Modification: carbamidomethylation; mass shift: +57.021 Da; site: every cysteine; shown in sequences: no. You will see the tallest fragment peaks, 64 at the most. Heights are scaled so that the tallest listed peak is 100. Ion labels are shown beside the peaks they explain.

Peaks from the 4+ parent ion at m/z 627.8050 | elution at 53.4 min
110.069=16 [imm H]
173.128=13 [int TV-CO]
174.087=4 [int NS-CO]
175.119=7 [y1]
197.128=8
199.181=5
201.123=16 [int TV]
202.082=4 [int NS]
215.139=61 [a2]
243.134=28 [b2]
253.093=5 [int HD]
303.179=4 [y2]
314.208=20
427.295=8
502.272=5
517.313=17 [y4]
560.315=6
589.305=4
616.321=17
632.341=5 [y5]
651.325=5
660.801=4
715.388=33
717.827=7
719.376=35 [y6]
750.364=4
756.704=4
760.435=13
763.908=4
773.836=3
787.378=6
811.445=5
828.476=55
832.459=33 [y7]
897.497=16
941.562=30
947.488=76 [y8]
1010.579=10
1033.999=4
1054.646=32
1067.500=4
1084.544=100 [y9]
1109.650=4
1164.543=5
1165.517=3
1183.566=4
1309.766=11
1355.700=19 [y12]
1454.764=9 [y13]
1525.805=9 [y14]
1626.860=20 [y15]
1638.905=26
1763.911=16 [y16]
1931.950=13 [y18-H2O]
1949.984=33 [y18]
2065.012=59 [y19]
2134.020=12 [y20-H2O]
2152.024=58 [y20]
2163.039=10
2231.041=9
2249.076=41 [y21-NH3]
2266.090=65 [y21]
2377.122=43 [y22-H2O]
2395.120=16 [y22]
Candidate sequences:
#1 LENSN(deam)GEHTAVATVHDISDTIQR: medium, 75%
#2 LEN(deam)SNGEHTAVATVHDISDTIQR: very low, 15%
The site of the modification is ambiguous.
Species: Staphylococcus aureus

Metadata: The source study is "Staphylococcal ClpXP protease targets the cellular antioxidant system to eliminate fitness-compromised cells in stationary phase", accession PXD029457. Sample species: Staphylococcus aureus. The peptides come from proteins digested with trypsin. Acquisition was done on Orbitrap Fusion Lumos.